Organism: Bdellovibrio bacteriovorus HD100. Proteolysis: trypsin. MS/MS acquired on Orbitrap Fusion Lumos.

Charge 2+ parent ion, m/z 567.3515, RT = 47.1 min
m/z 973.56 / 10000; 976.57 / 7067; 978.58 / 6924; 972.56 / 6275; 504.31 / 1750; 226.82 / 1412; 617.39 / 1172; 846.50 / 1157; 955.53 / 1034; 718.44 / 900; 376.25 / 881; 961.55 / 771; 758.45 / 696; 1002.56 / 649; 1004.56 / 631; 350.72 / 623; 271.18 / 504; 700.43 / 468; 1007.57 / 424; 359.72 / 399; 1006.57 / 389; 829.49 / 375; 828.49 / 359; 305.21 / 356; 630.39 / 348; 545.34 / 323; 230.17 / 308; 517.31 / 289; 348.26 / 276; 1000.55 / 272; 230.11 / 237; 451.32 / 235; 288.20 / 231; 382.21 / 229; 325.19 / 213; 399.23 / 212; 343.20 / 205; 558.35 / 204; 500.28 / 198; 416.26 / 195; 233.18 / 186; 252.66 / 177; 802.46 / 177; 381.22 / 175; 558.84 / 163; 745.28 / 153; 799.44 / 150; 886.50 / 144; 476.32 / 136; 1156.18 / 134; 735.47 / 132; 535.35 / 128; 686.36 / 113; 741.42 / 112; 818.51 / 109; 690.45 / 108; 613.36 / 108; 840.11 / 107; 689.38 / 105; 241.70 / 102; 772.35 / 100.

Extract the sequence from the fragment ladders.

Charge 2+ and m/z 567.3515 put the neutral mass of the precursor at 1132.688 Da.

y-ion series, C-terminus onward, starting at 19.018 (water plus a proton):
y2 288.20: +269.18 = possibly L/I + R (order not shown)
y3 416.26: +128.06 = Q
y4 517.31: +101.05 = T
y5 630.39: +113.08 = L/I
y6 758.45: +128.06 = Q
Mass difference, last y ion to MH+: 375.25 = A with the terminal +304.21

The b series goes from the N-terminus, and its starting value is a proton (1.007):
b1 376.25: +375.24 = A with the terminal +304.21
b2 504.31: +128.06 = Q
b3 617.39: +113.08 = L/I
b4 718.44: +101.05 = T
b5 846.50: +128.06 = Q
MH+ minus water minus the last b ion: 269.19 = possibly L/I + R (order not shown)

So far the sequence reads [TMTpro]-AQLTQ{269.18}, with masses in place of the unread parts. L is written for L/I.

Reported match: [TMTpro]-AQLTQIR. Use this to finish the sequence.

IR weighs 269.185, for the gap of 269.18.
Calculated mass 1132.689 Da; observed 1132.688 Da.

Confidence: 0.99
Labelled peaks:
y2	288.20
y3	416.26
y4	517.31
y5	630.39
y6	758.45
b1	376.25
b2	504.31
b3	617.39
b4	718.44
b5	846.50
y2-NH3	271.18
y3-NH3	399.23
y4-NH3	500.28
y5-NH3	613.36
y6-NH3	741.42
b4-H2O	700.43
b5-H2O	828.49
a1	348.26
a2	476.32
a4	690.45
a5	818.51
prec-H2O(2+)	558.35
prec-NH3(2+)	558.84
int QLT-H2O	325.19
int QLT	343.20
cleaved tag	305.21
b5-H2O isotope	829.49